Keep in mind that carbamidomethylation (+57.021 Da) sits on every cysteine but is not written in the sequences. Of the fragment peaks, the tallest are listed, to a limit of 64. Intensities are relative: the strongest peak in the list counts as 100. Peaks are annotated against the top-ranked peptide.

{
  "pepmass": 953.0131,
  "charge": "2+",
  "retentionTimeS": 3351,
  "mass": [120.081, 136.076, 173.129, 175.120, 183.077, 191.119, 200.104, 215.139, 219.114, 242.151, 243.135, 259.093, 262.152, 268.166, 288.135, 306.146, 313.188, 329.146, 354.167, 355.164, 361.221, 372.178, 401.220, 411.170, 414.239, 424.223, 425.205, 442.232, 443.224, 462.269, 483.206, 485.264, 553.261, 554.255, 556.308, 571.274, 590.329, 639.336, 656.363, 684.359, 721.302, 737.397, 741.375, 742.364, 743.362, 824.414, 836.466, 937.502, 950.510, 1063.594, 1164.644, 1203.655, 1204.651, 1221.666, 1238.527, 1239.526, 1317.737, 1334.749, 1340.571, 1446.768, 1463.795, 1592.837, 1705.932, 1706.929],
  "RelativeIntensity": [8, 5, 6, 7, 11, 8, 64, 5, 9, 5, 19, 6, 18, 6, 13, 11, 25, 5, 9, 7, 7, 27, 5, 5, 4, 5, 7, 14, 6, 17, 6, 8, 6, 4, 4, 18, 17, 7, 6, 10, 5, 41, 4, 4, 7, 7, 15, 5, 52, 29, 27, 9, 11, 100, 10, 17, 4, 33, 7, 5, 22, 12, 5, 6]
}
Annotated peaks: {"y1 +R": 175.120, "y2 +S": 262.152, "y3 +V": 361.221, "y4 +T": 462.269, "y5 +Q": 590.329, "y6 +F": 737.397, "y7 +V": 836.466, "y8 +N": 950.510, "y9 +L": 1063.594, "y10 +T": 1164.644, "y11 +G": 1221.666, "y12 +L": 1334.749, "y13 +E": 1463.795, "y14 +E": 1592.837, "y15 +L": 1705.932, "b2 +AQ": 200.104, "b3 +L": 313.188, "b4 +E": 442.232, "b5 +E": 571.274, "b6 +L": 684.359, "b7 +G": 741.375, "y11-H2O": 1203.655, "y13-NH3": 1446.768, "b2-NH3": 183.077, "b4-H2O": 424.223, "b4-NH3": 425.205, "b5-H2O": 553.261, "b8-H2O": 824.414, "b9-H2O": 937.502, "a4": 414.239, "a6": 656.363, "int. TL": 215.139, "int. QL": 242.151, "int. LE": 243.135, "int. EE": 259.093, "int. LEE-H2O": 354.167, "int. LEE": 372.178, "int. LEEL": 485.264, "imm F": 120.081, "y11-H2O isotope": 1204.651, "y15 isotope": 1706.929}
Leading candidate: AQLEELGTLNVFQTVSR, probability 0.99
Elemental formula: C83H137N23O28
Theoretical neutral mass: 1904.0003 Da
Stretches of unproven order: A1-Q2

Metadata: Source organism: Homo sapiens. Which fragmentation method? HCD.